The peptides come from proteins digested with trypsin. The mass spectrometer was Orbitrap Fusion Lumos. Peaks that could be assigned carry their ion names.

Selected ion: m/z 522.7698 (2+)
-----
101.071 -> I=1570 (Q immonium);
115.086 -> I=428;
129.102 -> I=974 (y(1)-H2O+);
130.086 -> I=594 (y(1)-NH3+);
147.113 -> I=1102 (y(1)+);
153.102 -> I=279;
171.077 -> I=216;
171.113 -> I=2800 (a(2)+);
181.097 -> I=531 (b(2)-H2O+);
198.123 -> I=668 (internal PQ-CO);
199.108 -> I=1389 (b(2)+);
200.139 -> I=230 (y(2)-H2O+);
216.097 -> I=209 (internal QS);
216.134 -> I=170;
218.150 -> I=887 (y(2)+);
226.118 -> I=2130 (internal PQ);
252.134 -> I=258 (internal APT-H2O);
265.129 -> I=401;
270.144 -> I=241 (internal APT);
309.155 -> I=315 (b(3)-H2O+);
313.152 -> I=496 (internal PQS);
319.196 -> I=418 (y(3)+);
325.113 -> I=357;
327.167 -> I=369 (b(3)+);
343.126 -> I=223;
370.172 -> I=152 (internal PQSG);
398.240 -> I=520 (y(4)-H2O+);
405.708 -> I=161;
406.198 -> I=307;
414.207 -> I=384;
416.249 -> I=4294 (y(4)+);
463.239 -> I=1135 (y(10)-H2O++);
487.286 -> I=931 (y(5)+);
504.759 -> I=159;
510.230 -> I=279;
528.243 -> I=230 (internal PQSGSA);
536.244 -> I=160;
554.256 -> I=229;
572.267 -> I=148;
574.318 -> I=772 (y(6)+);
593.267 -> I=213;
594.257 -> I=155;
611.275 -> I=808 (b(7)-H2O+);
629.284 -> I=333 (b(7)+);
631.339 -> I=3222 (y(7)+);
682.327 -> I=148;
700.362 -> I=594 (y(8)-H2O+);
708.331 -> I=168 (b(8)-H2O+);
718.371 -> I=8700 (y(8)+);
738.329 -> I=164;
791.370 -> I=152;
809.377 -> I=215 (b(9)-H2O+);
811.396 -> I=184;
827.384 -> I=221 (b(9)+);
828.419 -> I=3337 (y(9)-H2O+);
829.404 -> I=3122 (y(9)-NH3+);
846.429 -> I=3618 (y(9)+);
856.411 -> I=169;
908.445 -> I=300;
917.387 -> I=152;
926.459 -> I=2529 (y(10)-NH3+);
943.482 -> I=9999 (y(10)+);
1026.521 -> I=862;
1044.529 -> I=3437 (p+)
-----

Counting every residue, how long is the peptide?
11 residues in total.

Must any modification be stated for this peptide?
None.

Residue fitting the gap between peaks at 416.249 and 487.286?
Delta = 71.037; match: alanine (A) (residue mass 71.037).

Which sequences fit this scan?
TPQSGSAPTAK [high]

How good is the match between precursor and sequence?
+0.3 ppm, based on a calculated m/z of 522.7696.

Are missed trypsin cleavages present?
It has none.

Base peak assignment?
m/z 943.482 is due to y(10)+, that is, the last 10 residues (PQSGSAPTAK), charge 1+.